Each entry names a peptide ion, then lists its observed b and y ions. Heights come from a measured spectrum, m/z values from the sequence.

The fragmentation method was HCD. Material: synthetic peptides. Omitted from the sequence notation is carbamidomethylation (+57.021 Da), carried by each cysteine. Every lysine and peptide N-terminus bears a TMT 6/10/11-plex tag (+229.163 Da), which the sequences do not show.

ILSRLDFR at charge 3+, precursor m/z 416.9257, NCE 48
175.119 (44) y1
322.187 (100) y2
343.254 (43) b1
350.239 (9) b4²⁺
437.214 (6) y3
456.338 (14) b2
464.295 (4) b6²⁺
543.370 (5) b3
550.298 (3) y4
699.471 (1) b4

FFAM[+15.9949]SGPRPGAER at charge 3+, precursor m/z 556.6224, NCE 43
175.119 (89) y1
265.140 (13) y5²⁺
304.162 (3) y2
375.199 (4) y3
377.239 (46) b1
391.717 (9) y7²⁺
420.228 (47) y8²⁺
432.220 (15) y4
463.744 (20) y9²⁺
524.307 (55) b2
529.273 (100) y5
570.297 (1) b8²⁺
595.344 (50) b3
742.380 (3) b4
1293.661 (1) b10

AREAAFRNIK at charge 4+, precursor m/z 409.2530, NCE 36
229.158 (20) b2²⁺
293.679 (8) b3²⁺
301.207 (8) b1
329.198 (5) b4²⁺
344.536 (19) b7³⁺
364.716 (20) b5²⁺
376.276 (100) y1
380.256 (5) y4²⁺
382.551 (17) b8³⁺
438.250 (15) b6²⁺
453.790 (24) y5²⁺
489.308 (42) y6²⁺
524.827 (28) y7²⁺
589.348 (15) y8²⁺
603.403 (15) y3

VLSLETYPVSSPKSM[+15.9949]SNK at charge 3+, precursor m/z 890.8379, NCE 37
329.239 (100) b1
376.276 (20) y1
442.323 (54) b2
490.319 (16) y2
529.355 (49) b3
577.351 (16) y3
633.368 (15) y7²⁺
642.439 (27) b4
676.884 (4) y8²⁺
720.400 (4) y9²⁺
724.386 (1) y4
771.481 (52) b5
811.418 (5) y5
818.461 (10) y11²⁺
872.529 (48) b6
899.992 (3) y12²⁺
930.548 (3) b13²⁺
974.064 (2) b14²⁺
1035.592 (26) b7
1132.645 (3) b8
1231.714 (4) b9
1265.729 (3) y7
1318.746 (2) b10

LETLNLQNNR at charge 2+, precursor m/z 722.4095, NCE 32
175.119 (52) y1
289.162 (12) y2
343.254 (71) b1
403.205 (15) y3
472.297 (76) b2
531.263 (18) y4
573.345 (50) b3
644.347 (16) y5
686.429 (47) b4
758.390 (33) y6
800.472 (100) b5
871.474 (29) y7
913.556 (59) b6
972.522 (73) y8
1041.614 (41) b7
1101.565 (93) y9
1155.657 (17) b8
1269.700 (33) b9

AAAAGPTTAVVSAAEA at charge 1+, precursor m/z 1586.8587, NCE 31
301.207 (13) b1
372.244 (24) b2
443.282 (42) b3
514.319 (55) b4
571.340 (43) b5
668.393 (3) b6
769.441 (19) b7
870.488 (35) b8
941.525 (76) b9
1040.594 (100) b10
1073.547 (2) y12
1139.662 (66) b11
1226.694 (29) b12
1297.731 (14) b13
1368.768 (17) b14
1497.811 (15) b15

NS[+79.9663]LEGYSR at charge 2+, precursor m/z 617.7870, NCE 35
175.119 (70) y1
262.151 (20) y2
344.213 (46) b1
425.214 (10) y3
482.236 (100) y4
511.211 (16) b2
611.278 (26) y5
624.296 (1) b3
724.362 (49) y6
753.338 (18) b4
810.360 (10) b5
973.423 (6) b6
1060.455 (2) b7

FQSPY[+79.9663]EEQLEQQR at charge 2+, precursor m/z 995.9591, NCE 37
175.119 (46) y1
303.178 (18) y2
377.239 (88) b1
431.236 (43) y3
505.297 (100) b2
560.279 (14) y4
592.329 (68) b3
673.363 (15) y5
700.298 (3) y10²⁺
801.421 (20) y6
930.464 (16) y7
1059.506 (6) y8
1061.454 (10) b6
1190.497 (10) b7
1318.555 (9) b8
1399.589 (23) y10
1431.640 (3) b9
1486.621 (12) y11
1816.799 (4) b12

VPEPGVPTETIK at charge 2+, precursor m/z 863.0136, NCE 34
329.239 (100) b1
376.276 (19) y1
426.291 (2) b2
459.279 (7) y6²⁺
489.360 (5) y2
555.334 (15) b3
585.850 (11) y9²⁺
590.407 (7) y3
698.898 (5) y11²⁺
709.408 (2) b5
719.450 (2) y4
808.477 (7) b6
820.498 (1) y5
917.551 (30) y6
1016.619 (1) y7
1170.693 (14) y9
1396.788 (15) y11

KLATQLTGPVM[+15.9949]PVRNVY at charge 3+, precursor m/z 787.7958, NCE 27
182.081 (6) y1
294.218 (4) b1²⁺
350.760 (5) b2²⁺
386.278 (23) b3²⁺
436.802 (17) b4²⁺
500.831 (79) b5²⁺
545.789 (17) y9²⁺
551.294 (12) y4
557.373 (100) b6²⁺
574.300 (11) y10²⁺
587.428 (3) b1
607.897 (92) b7²⁺
624.824 (6) y11²⁺
636.408 (64) b8²⁺
734.469 (35) b10²⁺
745.395 (7) y13²⁺
747.415 (39) y6
771.549 (4) b3
807.986 (35) b11²⁺
831.438 (5) y15²⁺
872.597 (6) b4
894.450 (10) y7
906.047 (5) b13²⁺
1000.656 (8) b5
1090.571 (13) y9
1113.740 (11) b6
1147.593 (25) y10
1214.787 (10) b7
1248.641 (23) y11
1271.809 (9) b8
1361.725 (6) y12

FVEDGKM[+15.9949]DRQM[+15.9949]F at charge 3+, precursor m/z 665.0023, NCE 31
166.086 (4) y1
313.122 (7) y2
377.239 (14) b1
441.180 (2) y3
476.307 (7) b2
567.832 (12) b6²⁺
597.281 (24) y4
637.315 (100) y8²⁺
641.349 (5) b7²⁺
694.829 (8) y9²⁺
698.863 (30) b8²⁺
712.308 (2) y5
720.377 (86) b4
759.350 (2) y10²⁺
777.398 (7) b5
808.884 (4) y11²⁺

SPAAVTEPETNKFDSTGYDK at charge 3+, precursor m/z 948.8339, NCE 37
317.202 (100) b1
376.276 (87) y1
485.292 (23) b3
491.303 (12) y2
556.329 (46) b4
654.366 (6) y3
655.398 (30) b5
711.387 (13) y4
756.445 (17) b6
759.914 (8) y9²⁺
812.435 (8) y5
816.935 (4) y10²⁺
842.470 (7) b12²⁺
867.459 (20) y11²⁺
885.488 (32) b7
899.467 (39) y6
916.004 (2) b13²⁺
931.980 (2) y12²⁺
973.517 (17) b14²⁺
980.507 (31) y13²⁺
1014.494 (8) y7
1017.033 (1) b15²⁺
1045.028 (5) y14²⁺
1095.552 (11) y15²⁺
1096.068 (13) b17²⁺
1111.583 (5) b9
1145.086 (4) y16²⁺
1161.562 (7) y8
1180.605 (2) y17²⁺
1235.113 (5) b19²⁺
1264.650 (7) y19²⁺

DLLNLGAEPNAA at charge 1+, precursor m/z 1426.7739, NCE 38
275.135 (3) y3
345.197 (100) b1
372.188 (8) y4
458.281 (81) b2
571.365 (63) b3
685.408 (99) b4
798.492 (26) b5
855.514 (46) b6
926.551 (21) b7
1055.593 (10) b8